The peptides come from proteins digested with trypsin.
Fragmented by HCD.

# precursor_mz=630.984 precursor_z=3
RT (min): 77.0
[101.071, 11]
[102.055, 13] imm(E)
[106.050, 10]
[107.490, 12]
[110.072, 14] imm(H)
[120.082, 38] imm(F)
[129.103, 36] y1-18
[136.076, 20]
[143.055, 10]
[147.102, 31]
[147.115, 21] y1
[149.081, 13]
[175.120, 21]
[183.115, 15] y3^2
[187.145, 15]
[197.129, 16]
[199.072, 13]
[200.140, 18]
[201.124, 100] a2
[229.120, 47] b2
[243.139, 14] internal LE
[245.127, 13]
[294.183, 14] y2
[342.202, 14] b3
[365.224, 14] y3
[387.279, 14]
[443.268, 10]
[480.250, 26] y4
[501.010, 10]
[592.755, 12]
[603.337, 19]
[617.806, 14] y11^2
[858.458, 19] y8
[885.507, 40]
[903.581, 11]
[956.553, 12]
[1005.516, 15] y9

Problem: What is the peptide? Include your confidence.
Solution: DLLESVDNFGHALN(deam)AFK (98%)

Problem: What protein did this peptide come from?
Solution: GrpE protein homolog, mitochondrial (MGE1, P38523), residues 120 to 136.

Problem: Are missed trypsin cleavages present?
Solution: No missed sites.

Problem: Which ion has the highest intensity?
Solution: Assignment for m/z 201.124: a2, i.e. the first 2 residues (DL), charge 1+, minus CO.